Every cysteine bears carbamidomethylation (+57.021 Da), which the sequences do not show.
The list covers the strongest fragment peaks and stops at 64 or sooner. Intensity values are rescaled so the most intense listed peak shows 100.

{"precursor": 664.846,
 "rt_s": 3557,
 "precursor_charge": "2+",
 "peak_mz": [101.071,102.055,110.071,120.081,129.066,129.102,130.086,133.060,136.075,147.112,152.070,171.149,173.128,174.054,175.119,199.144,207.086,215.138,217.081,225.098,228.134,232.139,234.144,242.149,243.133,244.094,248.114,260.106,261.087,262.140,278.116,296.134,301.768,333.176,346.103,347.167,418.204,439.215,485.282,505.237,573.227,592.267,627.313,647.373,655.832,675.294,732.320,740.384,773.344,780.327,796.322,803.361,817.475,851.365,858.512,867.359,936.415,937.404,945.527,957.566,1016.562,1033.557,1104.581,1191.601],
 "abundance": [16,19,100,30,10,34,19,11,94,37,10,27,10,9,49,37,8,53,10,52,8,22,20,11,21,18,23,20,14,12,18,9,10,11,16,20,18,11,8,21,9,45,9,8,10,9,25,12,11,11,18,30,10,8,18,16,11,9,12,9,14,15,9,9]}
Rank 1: HSAPELFAELSK, probable
Theoretical neutral mass: 1327.6772 Da
Explained intensity: 29%
Bonds covered: 4 of 11
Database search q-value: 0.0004
Measured neutral mass: 1327.677 Da
Assigned peaks: 102.055 imm(E), 110.071 imm(H), 120.081 imm(F), 129.102 y1-H2O, 130.086 y1-NH3, 147.112 y1, 207.086 b2-H2O, 225.098 b2, 234.144 y2, 296.134 b3, 418.204 b8-H2O²⁺, 1033.557 y9, 1104.581 y10

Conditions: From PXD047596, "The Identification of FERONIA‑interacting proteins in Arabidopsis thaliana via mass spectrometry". Material from Arabidopsis thaliana was analysed. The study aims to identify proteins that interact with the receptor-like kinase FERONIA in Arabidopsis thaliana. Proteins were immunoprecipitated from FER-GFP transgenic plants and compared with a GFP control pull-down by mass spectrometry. Protease used: trypsin. Data were collected with HCD fragmentation on Q Exactive HF-X.